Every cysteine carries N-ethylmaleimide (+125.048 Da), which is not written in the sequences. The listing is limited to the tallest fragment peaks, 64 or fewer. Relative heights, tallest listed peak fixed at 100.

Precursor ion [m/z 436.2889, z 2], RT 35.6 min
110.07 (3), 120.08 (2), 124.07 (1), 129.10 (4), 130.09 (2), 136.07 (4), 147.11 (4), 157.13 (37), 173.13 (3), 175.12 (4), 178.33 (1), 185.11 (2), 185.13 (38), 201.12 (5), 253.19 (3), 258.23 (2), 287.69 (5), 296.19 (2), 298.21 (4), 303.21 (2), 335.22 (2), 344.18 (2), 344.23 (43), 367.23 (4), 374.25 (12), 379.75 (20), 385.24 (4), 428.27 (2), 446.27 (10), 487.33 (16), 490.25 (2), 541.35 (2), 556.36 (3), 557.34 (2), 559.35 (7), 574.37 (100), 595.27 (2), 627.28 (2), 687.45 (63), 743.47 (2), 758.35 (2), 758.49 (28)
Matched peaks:
  129.10 y(1)-H2O
  130.09 y(1)-NH3
  147.11 y(1)
  157.13 a(2)
  173.13 int IS-CO
  185.13 b(2)
  201.12 int IS
  287.69 y(5)++
  298.21 b(3)
  303.21 y(2)
  335.22 y(6)-H2O++
  344.23 y(6)++
  367.23 b(4)-H2O
  374.25 y(3)
  379.75 y(7)++
  385.24 b(4)
  487.33 y(4)
  556.36 y(5)-H2O
  557.34 y(5)-NH3
  574.37 y(5)
  687.45 y(6)
  758.49 y(7)
Possible peptides:
* LAISIARK: 0.99
PTMs: none; Elemental formula: C39H74N12O10; Theoretical neutral mass: 870.5651 Da; Intensity explained: 87%; Bonds covered: 7 of 7; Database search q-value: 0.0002; Precursor neutral mass: 870.563 Da; Order not shown by the fragments: none

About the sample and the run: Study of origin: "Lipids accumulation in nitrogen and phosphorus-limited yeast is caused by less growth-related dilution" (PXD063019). The study covers Yarrowia lipolytica and Rhodotorula toruloides. Conditions of this sample: strain: IFO0880; material: cells; method: label-free data-dependent acquisition, Orbitrap Fusion Lumos. Digestion of the proteins employed trypsin. Fragmentation used: HCD.